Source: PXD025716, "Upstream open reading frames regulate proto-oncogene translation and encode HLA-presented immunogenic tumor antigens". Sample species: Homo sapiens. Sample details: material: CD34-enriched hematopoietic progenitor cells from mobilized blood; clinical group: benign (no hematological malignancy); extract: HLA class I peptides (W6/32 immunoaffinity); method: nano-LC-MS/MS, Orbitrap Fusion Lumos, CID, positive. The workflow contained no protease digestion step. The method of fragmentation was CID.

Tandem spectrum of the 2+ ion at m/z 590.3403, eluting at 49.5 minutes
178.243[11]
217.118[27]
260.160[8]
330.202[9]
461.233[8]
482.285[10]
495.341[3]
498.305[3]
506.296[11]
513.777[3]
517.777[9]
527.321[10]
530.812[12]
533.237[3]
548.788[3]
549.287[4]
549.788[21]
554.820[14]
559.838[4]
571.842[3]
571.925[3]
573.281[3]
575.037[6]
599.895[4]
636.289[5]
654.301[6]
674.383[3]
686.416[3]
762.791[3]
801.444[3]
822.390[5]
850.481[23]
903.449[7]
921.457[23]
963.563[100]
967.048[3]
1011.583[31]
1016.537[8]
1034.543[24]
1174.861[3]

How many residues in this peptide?
The peptide is 11 residues long.

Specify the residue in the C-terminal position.
Threonine (T).

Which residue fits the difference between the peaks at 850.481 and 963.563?
A residue mass of 113.084, that of leucine or isoleucine (L/I), matches the observed gap of 113.082.

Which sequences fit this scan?
APPIDRSILPT [near certain]

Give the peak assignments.
y2 at 217.118; y3 at 330.202; b9++ at 482.285; y9++ at 506.296; b10++ at 530.812; y10++ at 554.820; y6 at 686.416; y7 at 801.444; b8 at 850.481; b9 at 963.563; y9 at 1011.583

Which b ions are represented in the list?
b8, b9 and b10.

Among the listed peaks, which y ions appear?
y2, y3, y6, y7, y9 and y10.